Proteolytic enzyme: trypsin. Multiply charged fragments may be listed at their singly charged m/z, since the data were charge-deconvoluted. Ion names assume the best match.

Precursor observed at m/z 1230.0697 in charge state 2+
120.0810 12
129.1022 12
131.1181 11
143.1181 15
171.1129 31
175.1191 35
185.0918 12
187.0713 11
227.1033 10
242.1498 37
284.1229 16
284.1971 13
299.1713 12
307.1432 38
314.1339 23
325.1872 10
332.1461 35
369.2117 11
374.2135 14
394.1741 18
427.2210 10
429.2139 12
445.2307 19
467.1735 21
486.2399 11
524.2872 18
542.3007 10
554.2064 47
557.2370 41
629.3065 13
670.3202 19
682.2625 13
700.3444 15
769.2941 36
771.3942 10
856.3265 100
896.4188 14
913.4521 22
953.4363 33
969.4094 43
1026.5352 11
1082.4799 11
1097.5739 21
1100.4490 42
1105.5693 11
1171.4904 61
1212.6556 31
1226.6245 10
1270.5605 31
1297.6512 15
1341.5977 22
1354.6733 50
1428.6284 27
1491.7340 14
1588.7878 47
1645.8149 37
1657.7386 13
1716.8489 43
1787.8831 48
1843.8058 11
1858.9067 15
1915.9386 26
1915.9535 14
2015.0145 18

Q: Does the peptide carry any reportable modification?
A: Yes. To be listed: carbamidomethylation on C21 and carbamidomethylation on C22.

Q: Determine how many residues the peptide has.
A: A total of 23 residues.

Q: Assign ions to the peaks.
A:
m/z 307.1432: y2 +C[+57.0215]K
m/z 467.1735: y3 +C[+57.0215]
m/z 554.2064: y4 +S
m/z 682.2625: y5 +Q
m/z 769.2941: y6 +S
m/z 856.3265: y7 +S
m/z 969.4094: y8 +I
m/z 1100.4490: y9 +M
m/z 1171.4904: y10 +A
m/z 1270.5605: y11 +V
m/z 1341.5977: y12 +A
m/z 1428.6284: y13 +S
m/z 1657.7386: y15 +TQ
m/z 1843.8058: y17 +GE
m/z 171.1129: b2 +AV
m/z 284.1971: b3 +L
m/z 129.1022: y1-H2O
m/z 143.1181: a2
m/z 242.1498: int. AVA
m/z 299.1713: int. LQG
m/z 120.0810: immonium F

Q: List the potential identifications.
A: AVLQGFGETQSAVAMISSQSC[+57.0215]C[+57.0215]K
Confidence in the match: 0.99